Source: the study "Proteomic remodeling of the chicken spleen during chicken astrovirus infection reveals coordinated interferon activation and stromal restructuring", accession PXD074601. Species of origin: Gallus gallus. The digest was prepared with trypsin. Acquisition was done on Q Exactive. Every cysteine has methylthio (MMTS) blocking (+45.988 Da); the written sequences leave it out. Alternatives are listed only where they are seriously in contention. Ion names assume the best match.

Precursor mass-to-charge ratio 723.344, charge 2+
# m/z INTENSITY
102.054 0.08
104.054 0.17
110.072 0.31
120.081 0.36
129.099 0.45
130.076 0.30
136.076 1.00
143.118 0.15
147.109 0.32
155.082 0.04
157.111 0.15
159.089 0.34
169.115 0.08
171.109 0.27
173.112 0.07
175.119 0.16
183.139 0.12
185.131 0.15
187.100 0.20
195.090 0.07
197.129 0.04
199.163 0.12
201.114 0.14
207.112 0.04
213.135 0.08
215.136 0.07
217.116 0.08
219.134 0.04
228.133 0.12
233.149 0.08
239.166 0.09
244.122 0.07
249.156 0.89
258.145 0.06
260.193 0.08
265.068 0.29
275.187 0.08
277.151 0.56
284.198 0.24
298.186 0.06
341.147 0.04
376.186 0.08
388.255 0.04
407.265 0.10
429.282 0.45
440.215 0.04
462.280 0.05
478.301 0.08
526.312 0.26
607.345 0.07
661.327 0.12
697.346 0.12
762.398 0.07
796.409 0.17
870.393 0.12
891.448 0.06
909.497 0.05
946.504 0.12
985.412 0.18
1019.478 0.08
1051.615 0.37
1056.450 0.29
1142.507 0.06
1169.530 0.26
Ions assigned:
260.193: y2+ +IK
407.265: y3+ +F
478.301: y4+ +A
607.345: y5+ +E
870.393: y7+ +CN
985.412: y8+ +D
1056.450: y9+ +A
1169.530: y10+ +L
277.151: b2+ +YL
249.156: a2+
102.054: immonium E
120.081: immonium F
136.076: immonium Y
Call: YLLADCNEAFIK [confident, 99%]
Formula: C65H100N14O19S2
Calculated monoisotopic mass: 1444.6731 Da
Observed mass: 1444.673 Da